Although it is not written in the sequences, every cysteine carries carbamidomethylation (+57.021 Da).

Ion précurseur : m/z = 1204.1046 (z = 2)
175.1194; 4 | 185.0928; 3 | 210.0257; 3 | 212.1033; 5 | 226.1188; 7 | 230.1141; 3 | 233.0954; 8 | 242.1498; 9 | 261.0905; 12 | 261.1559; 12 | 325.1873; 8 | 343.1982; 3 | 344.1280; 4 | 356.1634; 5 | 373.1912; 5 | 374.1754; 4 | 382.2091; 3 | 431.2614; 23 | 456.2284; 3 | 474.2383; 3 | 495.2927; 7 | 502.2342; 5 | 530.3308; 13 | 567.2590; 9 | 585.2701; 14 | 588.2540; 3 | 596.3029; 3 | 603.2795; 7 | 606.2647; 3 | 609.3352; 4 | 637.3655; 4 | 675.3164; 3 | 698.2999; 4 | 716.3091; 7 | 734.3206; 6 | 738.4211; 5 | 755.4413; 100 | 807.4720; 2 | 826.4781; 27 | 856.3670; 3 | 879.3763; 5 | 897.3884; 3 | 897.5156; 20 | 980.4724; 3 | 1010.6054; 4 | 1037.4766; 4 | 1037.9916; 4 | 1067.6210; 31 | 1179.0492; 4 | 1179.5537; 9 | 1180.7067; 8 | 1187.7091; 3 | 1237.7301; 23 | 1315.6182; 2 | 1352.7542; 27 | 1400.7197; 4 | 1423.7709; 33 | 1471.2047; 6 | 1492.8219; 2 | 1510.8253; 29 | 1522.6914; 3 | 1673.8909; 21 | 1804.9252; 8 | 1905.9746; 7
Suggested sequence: EMLQTMYSAN[+0.9840]GIGLAAPQVGINK, 99%
Modified residues: deamidation on N10
Chemical formula: C104H171N27O34S2
Bonds covered: 17 of 22
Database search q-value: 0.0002
From protein: Peptide deformylase (def, P73441)
Protein's organism: Synechocystis sp.
Order not fixed by the main ion series: E1-M2, S8-A9, P17-Q18, G20-I21, N22-K23
Peaks accounted for:
175.1194; 4 ? | 185.0928; 3 ? | 210.0257; 3 ? | 212.1033; 5 int. QT-H2O | 226.1188; 7 int. PQ | 230.1141; 3 int. QT | 233.0954; 8 a2 | 242.1498; 9 int. LQ | 261.0905; 12 b2 | 261.1559; 12 y2 | 325.1873; 8 int. PQV | 343.1982; 3 int. LQT | 344.1280; 4 ? | 356.1634; 5 b3-H2O | 373.1912; 5 int. MLQ | 374.1754; 4 b3 | 382.2091; 3 int. PQVG | 431.2614; 23 y4 | 456.2284; 3 ? | 474.2383; 3 a4 | 495.2927; 7 int. PQVGI | 502.2342; 5 b4 | 530.3308; 13 y5 | 567.2590; 9 ? | 585.2701; 14 b5-H2O | 588.2540; 3 ? | 596.3029; 3 ? | 603.2795; 7 b5 | 606.2647; 3 ? | 609.3352; 4 int. PQVGIN | 637.3655; 4 ? | 675.3164; 3 ? | 698.2999; 4 ? | 716.3091; 7 b6-H2O | 734.3206; 6 b6 | 738.4211; 5 y7-NH3 | 755.4413; 100 y7 | 807.4720; 2 ? | 826.4781; 27 y8 | 856.3670; 3 ? | 879.3763; 5 b7-H2O | 897.3884; 3 b7 | 897.5156; 20 y9 | 980.4724; 3 ? | 1010.6054; 4 y10 | 1037.4766; 4 ? | 1037.9916; 4 ? | 1067.6210; 31 y11 | 1179.0492; 4 ? | 1179.5537; 9 ? | 1180.7067; 8 y12 | 1187.7091; 3 ? | 1237.7301; 23 y13 | 1315.6182; 2 ? | 1352.7542; 27 y14 | 1400.7197; 4 ? | 1423.7709; 33 ? | 1471.2047; 6 ? | 1492.8219; 2 y16-H2O | 1510.8253; 29 y16 | 1522.6914; 3 ? | 1673.8909; 21 y17 | 1804.9252; 8 y18 | 1905.9746; 7 y19

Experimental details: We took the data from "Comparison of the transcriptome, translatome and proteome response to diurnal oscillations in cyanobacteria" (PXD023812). Taxonomy: Synechocystis sp. PCC 6803 substr. GT-I. Sample conditions: strain: PCC 6803 substrain GT-I; material: cells; medium: BG-11; setting: turbidostat photobioreactor, artificial day-night light regime, 7% CO2. Enzymatic digestion was performed using trypsin. How were the spectra acquired? On Q Exactive HF, using HCD.